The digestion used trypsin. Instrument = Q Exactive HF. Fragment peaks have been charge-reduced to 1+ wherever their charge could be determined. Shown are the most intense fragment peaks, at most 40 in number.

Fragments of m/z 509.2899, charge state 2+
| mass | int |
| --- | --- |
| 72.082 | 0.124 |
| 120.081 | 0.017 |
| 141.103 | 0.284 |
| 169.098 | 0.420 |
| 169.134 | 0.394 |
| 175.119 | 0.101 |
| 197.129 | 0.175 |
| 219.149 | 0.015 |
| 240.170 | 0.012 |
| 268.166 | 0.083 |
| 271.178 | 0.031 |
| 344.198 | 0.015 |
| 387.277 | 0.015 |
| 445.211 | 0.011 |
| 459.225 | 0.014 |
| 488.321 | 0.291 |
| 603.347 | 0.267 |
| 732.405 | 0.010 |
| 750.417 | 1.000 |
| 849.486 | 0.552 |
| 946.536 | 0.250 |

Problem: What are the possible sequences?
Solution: APVFDTVIR
Reliability: 99%
Competing matches: n/a

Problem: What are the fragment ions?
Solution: 72.08 is imm V; 120.08 is imm F; 141.10 is a2+; 169.10 is b2+; 169.13 is int. PV-CO; 175.12 is y1+; 197.13 is int. PV; 240.17 is a3+; 268.17 is b3+; 271.18 is y2-NH3+; 344.20 is int. PVF; 387.28 is y3+; 459.23 is int. PVFD; 488.32 is y4+; 603.35 is y5+; 732.41 is y6-H2O+; 750.42 is y6+; 849.49 is y7+; 946.54 is y8+

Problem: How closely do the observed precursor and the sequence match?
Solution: -0.2 ppm, based on a calculated m/z of 509.2900.